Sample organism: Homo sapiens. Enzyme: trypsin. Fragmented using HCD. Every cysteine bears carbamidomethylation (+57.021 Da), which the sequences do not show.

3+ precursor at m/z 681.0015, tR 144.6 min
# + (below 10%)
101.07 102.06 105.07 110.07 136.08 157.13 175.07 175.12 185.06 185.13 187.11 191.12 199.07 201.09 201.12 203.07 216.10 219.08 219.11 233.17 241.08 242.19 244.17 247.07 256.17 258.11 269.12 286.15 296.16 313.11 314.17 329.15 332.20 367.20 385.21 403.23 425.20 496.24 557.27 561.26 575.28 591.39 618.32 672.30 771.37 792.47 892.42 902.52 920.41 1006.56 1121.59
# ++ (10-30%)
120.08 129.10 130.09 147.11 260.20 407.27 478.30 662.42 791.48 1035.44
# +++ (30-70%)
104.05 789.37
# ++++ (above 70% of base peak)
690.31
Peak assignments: 690.31: b6; 789.37: b7; 104.05: immonium M; 147.11: y1; 129.10: y1-18; 120.08: immonium F; 478.30: y4; 662.42: y6; 407.27: y3; 260.20: y2; 1035.44: b9; 130.09: y1-17; 920.41: b8; 247.07: int MD; 101.07: immonium Q; 591.39: y5; 672.30: b6-18; 216.10: int SQ; 332.20: int LAF; 892.42: a8; 256.17: int ALA; 219.11: int AF; 185.13: int AL; 203.07: int DS; 1121.59: y10; 771.37: b7-18; 1006.56: y9; 102.06: a1; 175.07: int DS-28; 403.23: int ALAF; 385.21: int EALA; 201.09: int EA; 185.06: int DS-18; 242.19: y2-18; 157.13: int AL-28; 296.16: int EAL-18; 329.15: int QEA; 269.12: b2-17; 258.11: int QE; 314.17: int EAL; 191.12: int AF-28; 286.15: b2; 575.28: b5; 219.08: int MD-28; 557.27: b5-18
Proposed sequence: ERTSTDVMDSQEALAFLK, 0.99
Molecular formula: C86H141N23O32S
Backbone bonds with an ion: 12 of 17
From protein: Schlafen family member 5 (SLFN5, Q08AF3)
Position in protein: 121-138
Taxon: Homo sapiens
Observed mass: 2039.983 Da